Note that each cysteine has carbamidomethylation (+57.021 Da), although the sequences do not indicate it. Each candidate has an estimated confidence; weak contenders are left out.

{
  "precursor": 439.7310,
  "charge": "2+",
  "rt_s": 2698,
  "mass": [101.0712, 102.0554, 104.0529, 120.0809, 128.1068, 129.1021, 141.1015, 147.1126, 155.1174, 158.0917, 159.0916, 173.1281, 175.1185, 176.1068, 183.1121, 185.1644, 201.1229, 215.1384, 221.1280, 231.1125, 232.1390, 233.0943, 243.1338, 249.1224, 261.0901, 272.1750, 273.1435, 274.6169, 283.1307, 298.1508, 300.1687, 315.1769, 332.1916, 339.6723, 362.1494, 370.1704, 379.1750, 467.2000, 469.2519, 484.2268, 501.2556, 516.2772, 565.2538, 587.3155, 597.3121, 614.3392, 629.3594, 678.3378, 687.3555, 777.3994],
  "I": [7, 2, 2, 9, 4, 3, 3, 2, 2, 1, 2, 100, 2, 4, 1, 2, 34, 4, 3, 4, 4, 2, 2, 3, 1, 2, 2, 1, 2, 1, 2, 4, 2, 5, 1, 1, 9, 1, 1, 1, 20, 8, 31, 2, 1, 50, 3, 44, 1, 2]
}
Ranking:
* TVIWM[Oxidation]GR (0.99)
PTMs: oxidation on M5
Precursor error: -0.6 ppm
Share of listed intensity explained: 80%
Bonds covered: 6 of 6
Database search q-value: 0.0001
From protein: Tr-type G domain-containing protein (AXG93_1040s1360, A0A176VGF7)
Protein's organism: Marchantia polymorpha
Order not fixed by the main ion series: none
Explained peaks:
m/z 173.1281: a2
m/z 614.3392: y5-CH4SO
m/z 678.3378: y5
m/z 201.1229: b2
m/z 565.2538: y4
m/z 501.2556: y4-CH4SO
m/z 379.1750: y3
m/z 339.6723: y5++
m/z 232.1390: y2
m/z 315.1769: y3-CH4SO
m/z 300.1687: IW internal
m/z 272.1750: IW-CO internal
m/z 175.1185: y1
m/z 104.0529: imm M
m/z 159.0916: imm W
m/z 283.1307: y4++
m/z 777.3994: y6
m/z 183.1121: b2-H2O
m/z 158.0917: y1-NH3
m/z 274.6169: y4-NH3++
m/z 362.1494: y3-NH3

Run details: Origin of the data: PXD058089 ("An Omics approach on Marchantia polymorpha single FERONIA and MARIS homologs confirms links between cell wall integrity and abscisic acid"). Taxonomy: Marchantia polymorpha. Experimental condition: run type: fraction series; material: thallus with rhizoids; pooled conditions: Tak-1, Tak-2, Mpfer-1, Mpmri-1; extract: strong cation exchange fractionation; fraction: SCX fraction 7. Enzyme: trypsin. The fragmentation method was HCD, and the measurements were made on Q Exactive Plus.